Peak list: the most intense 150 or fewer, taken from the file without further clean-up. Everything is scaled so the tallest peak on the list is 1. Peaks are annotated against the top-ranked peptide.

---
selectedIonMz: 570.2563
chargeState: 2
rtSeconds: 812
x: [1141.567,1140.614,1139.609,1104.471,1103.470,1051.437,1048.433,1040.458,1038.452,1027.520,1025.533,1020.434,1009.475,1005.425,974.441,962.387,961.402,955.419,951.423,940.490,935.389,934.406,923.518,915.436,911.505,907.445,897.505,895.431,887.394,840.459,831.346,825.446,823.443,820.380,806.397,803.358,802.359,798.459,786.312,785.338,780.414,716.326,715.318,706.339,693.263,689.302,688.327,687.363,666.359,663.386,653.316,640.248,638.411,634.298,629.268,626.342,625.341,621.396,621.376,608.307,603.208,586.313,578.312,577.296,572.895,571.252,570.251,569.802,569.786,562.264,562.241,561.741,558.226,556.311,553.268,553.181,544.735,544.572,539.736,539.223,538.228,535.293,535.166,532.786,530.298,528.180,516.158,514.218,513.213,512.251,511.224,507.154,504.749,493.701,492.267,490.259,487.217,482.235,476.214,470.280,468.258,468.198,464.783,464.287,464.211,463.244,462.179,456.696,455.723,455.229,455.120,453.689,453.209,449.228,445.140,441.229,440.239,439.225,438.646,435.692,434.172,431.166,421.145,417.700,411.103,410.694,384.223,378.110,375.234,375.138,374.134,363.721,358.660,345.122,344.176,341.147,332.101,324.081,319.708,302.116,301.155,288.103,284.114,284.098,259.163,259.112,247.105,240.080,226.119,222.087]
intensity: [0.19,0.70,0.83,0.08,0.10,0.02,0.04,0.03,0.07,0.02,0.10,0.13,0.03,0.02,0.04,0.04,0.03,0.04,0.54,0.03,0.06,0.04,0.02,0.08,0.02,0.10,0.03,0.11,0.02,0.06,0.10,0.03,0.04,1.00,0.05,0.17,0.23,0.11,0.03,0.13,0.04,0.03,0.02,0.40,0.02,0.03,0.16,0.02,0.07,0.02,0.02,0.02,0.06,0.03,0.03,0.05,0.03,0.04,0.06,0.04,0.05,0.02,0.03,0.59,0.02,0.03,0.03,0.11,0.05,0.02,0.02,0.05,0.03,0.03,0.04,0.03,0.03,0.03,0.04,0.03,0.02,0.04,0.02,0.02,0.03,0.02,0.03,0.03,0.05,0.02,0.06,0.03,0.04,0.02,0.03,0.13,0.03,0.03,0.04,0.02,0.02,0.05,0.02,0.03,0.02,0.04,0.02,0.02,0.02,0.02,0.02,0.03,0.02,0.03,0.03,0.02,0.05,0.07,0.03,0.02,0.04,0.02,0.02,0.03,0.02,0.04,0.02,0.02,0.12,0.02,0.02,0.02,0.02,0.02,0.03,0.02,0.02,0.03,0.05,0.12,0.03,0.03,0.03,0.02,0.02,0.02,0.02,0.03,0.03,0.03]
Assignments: 302.116: b3-H2O | 375.234: y3 | 410.694: y7(2+) | 434.172: b4 | 476.214: y8(2+) | 490.259: y4 | 561.741: precursor-NH3(2+) | 562.241: precursor-NH3(2+) isotope | 570.251: precursor(2+) | 577.296: y5 | 688.327: y6-H2O | 706.339: y6 | 820.380: y7 | 951.423: y8 | 1020.434: y9-H2O | 1038.452: y9
Putative peptide: TSMNESDSIR
Est. probability: 0.99
Could also be: -
PTMs: none
Mass error: +4.9 ppm
Matched intensity: 34%
Neutral mass: 1138.498 Da
Order not shown by the fragments: S8-R10

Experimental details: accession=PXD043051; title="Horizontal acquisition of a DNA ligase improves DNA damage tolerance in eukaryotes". Species: Adineta vaga. Soluble protein extraction by Dounce lysis, dialysis, FASP tryptic digestion, nanoUHPLC (C18 25 cm) on timsTOF Pro (Bruker) nanoLC-MS/MS. Sample details: material: whole animal soluble protein extract. The protein sample was treated with trypsin for digestion. The data come from timsTOF Pro.